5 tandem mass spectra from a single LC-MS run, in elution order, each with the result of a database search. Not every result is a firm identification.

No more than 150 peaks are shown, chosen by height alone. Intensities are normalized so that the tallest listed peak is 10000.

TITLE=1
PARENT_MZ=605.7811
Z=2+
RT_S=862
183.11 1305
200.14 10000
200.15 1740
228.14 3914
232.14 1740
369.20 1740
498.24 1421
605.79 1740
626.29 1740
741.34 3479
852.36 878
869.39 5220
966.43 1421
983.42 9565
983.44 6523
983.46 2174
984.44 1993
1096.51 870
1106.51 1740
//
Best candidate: NLNQDQEHGR, probability 99%
Mods: none
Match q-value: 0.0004
From protein: Semenogelin-2 (SEMG2, P0C7A5)
Species: Pongo pygmaeus
Residues whose order the peaks leave open: G9-R10
Labelled peaks: y2 at 232.14 | y3 at 369.20 | y4 at 498.24 | y5 at 626.29 | y6 at 741.34 | y7 at 869.39 | y8 at 983.42 | y9 at 1096.51 | b2 at 228.14 | y7-NH3 at 852.36 | a2 at 200.14 | prec^2 at 605.79

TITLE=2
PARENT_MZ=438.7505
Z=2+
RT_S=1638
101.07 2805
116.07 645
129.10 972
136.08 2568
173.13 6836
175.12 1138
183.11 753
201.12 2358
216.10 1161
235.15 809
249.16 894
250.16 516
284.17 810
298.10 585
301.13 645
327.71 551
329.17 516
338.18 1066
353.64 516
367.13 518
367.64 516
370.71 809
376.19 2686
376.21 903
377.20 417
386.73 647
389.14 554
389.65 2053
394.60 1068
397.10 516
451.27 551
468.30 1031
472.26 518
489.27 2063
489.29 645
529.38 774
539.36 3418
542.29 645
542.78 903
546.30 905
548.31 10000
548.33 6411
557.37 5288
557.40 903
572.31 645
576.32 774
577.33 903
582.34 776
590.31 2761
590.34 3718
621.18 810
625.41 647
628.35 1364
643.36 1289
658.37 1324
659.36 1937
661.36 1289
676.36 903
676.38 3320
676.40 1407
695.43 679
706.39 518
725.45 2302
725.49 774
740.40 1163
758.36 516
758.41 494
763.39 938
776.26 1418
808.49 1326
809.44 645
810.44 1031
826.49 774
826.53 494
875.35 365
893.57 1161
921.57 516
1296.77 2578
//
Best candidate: SLQPLYR, probability 80% or other, probability 20%
Labelled peaks: y1 at 175.12 | y2 at 338.18 | y3 at 451.27 | y4 at 548.31 | y5 at 676.38 | b2 at 201.12 | y5-NH3 at 659.36 | b2-H2O at 183.11 | a2 at 173.13 | imm. Q at 101.07 | imm. Y at 136.08

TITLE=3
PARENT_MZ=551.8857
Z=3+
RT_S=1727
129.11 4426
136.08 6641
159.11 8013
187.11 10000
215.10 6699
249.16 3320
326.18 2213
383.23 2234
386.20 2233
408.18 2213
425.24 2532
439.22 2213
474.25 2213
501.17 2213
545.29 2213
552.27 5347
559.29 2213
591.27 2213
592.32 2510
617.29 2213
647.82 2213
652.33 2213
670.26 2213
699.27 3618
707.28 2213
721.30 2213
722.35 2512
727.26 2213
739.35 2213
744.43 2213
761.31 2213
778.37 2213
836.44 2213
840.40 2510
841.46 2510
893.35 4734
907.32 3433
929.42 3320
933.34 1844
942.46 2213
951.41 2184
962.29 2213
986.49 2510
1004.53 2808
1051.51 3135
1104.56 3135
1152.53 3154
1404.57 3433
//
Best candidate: no reliable match

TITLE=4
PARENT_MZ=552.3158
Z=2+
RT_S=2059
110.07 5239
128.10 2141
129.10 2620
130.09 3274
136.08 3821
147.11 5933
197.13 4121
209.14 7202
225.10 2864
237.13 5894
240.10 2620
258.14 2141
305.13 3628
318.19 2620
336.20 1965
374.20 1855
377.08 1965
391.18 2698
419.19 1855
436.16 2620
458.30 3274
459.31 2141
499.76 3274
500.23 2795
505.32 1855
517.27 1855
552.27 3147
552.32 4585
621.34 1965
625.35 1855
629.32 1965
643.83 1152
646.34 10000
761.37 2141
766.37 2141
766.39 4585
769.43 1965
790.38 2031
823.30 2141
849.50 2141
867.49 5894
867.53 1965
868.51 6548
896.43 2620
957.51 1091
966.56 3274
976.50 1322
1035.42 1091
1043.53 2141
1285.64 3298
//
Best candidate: HVVFYPTLK, probability 70% or other, probability 30%
Labelled peaks: y1 at 147.11 | y4 at 458.30 | y7 at 867.49 | y8 at 966.56 | b2 at 237.13 | b3 at 336.20 | b5 at 646.34 | b8 at 957.51 | y1-H2O at 129.10 | y7-H2O at 849.50 | b3-H2O at 318.19 | a2 at 209.14 | imm. H at 110.07 | imm. Y at 136.08 | y4 13C at 459.31

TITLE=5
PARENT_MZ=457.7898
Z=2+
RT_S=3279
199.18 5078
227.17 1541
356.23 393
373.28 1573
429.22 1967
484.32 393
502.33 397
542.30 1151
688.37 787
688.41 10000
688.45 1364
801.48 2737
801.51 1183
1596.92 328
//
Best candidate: IIWELIK, probability 85% or other, probability 15%
Mods: none
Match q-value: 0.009
Residues whose order the peaks leave open: L5-K7
Labelled peaks: y3 at 373.28 | y4 at 502.33 | y5 at 688.41 | y6 at 801.48 | b2 at 227.17 | b4 at 542.30 | y4-H2O at 484.32 | a2 at 199.18

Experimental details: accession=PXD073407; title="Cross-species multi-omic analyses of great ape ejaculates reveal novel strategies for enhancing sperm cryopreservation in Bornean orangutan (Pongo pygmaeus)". The study covers Pan troglodytes and Pongo pygmaeus. The study asks why a chimpanzee sperm cryopreservation protocol works poorly for Bornean orangutans, comparing the ejaculates of the two species with lipidomics and proteomics. This proteomic dataset profiles sperm cells and seminal plasma from each species. Each sample was separated by SDS-PAGE and cut into four gel slices, which were analysed separately. The sample: material: seminal plasma. Proteins were subjected to digestion with trypsin. Instrument = Orbitrap Fusion.